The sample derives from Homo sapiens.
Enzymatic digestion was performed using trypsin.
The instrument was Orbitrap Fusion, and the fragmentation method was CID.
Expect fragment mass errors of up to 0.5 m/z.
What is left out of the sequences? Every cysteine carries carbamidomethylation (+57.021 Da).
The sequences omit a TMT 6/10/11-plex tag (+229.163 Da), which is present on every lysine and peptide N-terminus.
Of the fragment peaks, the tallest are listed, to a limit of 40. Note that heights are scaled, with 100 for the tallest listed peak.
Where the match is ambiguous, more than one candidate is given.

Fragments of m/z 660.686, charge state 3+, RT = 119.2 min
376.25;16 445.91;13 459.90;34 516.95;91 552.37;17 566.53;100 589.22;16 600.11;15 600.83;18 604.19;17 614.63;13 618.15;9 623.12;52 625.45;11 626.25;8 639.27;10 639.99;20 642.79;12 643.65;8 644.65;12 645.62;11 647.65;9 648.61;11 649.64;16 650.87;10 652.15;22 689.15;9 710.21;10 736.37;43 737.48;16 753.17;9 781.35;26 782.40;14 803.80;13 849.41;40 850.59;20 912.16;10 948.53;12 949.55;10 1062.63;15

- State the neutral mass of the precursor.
  In daltons, 1979.036, from (m/z − 1.00728) × 3.

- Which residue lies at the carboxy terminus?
  Arginine (R).

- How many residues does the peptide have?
  Residue count: 14.

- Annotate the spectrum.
  376.25 y3 +SNR | 589.22 y5 +NV | 736.37 y6 +F | 849.41 y7 +L | 948.53 y8 +V | 1062.63 y9 +N | 710.21 b3 +FWF | 781.35 b4 +A | 459.90 b5++ +H | 516.95 b6++ +N | 566.53 b7++ +V | 623.12 b8++ +L | 737.48 y6 iso1 | 782.40 b4 iso1 | 850.59 y7 iso1

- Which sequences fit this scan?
  FWFAHNVLFNVSNR
Match confidence: firm, 99%

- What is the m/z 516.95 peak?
  The peak at m/z 516.95 belongs to b6++, i.e. the first 6 residues (FWFAHN), charge 2+.